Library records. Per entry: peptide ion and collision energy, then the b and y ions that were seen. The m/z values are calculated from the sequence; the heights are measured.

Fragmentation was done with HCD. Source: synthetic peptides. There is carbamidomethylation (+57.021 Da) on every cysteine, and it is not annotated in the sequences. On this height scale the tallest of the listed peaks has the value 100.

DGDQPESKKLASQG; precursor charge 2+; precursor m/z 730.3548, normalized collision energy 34
173.056(23) "b2"
204.098(23) "y2"
288.083(85) "b3"
291.130(23) "y3"
362.167(7) "y4"
416.141(37) "b4"
475.251(6) "y5"
513.194(3) "b5"
522.788(62) "y10++"
549.775(4) "b10++"
585.293(4) "b11++"
586.817(12) "y11++"
603.346(21) "y6"
628.810(4) "b12++"
642.237(4) "b6"
644.331(9) "y12++"
672.841(24) "y13++"
692.839(7) "b13++"
729.269(4) "b7"
731.441(13) "y7"
818.473(23) "y8"
857.364(4) "b8"
947.516(11) "y9"
985.458(9) "b9"
1044.568(100) "y10"
1098.543(11) "b10"
1169.580(14) "b11"
1256.612(5) "b12"

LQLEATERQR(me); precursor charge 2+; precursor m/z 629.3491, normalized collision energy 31
189.135(39) "y1"
242.150(100) "b2"
317.193(10) "y2"
352.196(3) "y5++"
355.234(18) "b3"
387.714(68) "y6++"
452.236(6) "y7++"
473.294(31) "y3"
484.277(7) "b4"
508.778(27) "y8++"
572.807(25) "y9++"
703.385(6) "y5"
774.422(11) "y6"
903.464(15) "y7"
941.505(15) "b8"
1016.548(26) "y8"
1069.564(21) "b9"

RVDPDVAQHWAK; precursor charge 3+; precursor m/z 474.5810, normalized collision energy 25
147.113(12) "y1"
218.150(7) "y2"
271.148(5) "y4++"
292.145(6) "b5++"
335.177(4) "y5++"
341.680(7) "b6++"
370.696(21) "y6++"
371.204(51) "b3"
377.198(6) "b7++"
404.229(14) "y3"
420.230(42) "y7++"
468.257(7) "b4"
509.757(16) "b9++"
526.270(40) "y9++"
541.288(23) "y4"
583.283(100) "b5"
602.797(14) "b10++"
638.315(23) "b11++"
669.347(23) "y5"
682.352(31) "b6"
740.384(32) "y6"
753.389(11) "b7"
839.452(6) "y7"
881.448(8) "b8"
954.479(2) "y8"

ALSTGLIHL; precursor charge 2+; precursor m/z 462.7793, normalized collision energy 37
185.128(22) "b2"
269.161(100) "y2"
272.160(6) "b3"
382.245(12) "y3"
495.329(2) "y4"
552.350(8) "y5"
653.398(4) "y6"
740.430(9) "y7"

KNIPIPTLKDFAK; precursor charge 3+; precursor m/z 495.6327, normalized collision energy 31
147.113(39) "y1"
183.113(3) "y3++"
218.150(7) "y2"
243.145(11) "b2"
304.674(3) "y5++"
356.229(42) "b3"
361.216(4) "y6++"
365.218(14) "y3"
411.740(3) "y7++"
453.282(53) "b4"
460.266(100) "y8++"
480.245(14) "y4"
516.808(6) "y9++"
560.840(6) "b10++"
565.334(31) "y10++"
566.366(57) "b5"
608.340(21) "y5"
621.876(14) "y11++"
669.893(4) "b12++"
678.898(8) "y12++"
721.424(21) "y6"
764.466(7) "b7"
822.472(21) "y7"
919.525(86) "y8"
1129.662(12) "y10"

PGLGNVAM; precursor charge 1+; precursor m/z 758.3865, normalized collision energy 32
155.081(100) "b2"
268.166(81) "b3"
325.187(38) "b4"
439.230(100) "b5"
538.298(100) "b6"
609.336(50) "b7"

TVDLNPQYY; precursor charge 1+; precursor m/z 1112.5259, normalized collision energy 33
182.081(24) "y1"
201.123(49) "b2"
316.150(85) "b3"
345.145(24) "y2"
429.234(15) "b4"
473.203(8) "y3"
543.277(10) "b5"
570.256(100) "y4"
640.330(6) "b6"
684.299(4) "y5"
931.452(11) "b8"

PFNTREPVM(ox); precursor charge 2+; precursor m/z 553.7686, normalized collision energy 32
166.053(61) "y1"
245.128(28) "b2"
265.122(6) "y2"
308.664(2) "b5++"
359.171(9) "b3"
362.174(14) "y3"
373.185(11) "b6++"
421.711(22) "b7++"
460.219(1) "b4"
471.246(7) "b8++"
491.217(2) "y4"
616.320(8) "b5"
647.318(9) "y5"
745.363(23) "b6"
748.366(19) "y6"
842.416(5) "b7"
862.409(100) "y7"
941.484(26) "b8"
1009.477(64) "y8"

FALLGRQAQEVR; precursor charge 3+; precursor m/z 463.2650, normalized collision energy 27
175.119(2) "y1"
219.113(22) "b2"
274.187(8) "y2"
332.197(6) "b3"
443.746(1) "y7++"
472.257(36) "y8++"
528.799(48) "y9++"
531.289(1) "y4"
585.341(100) "y10++"
620.860(41) "y11++"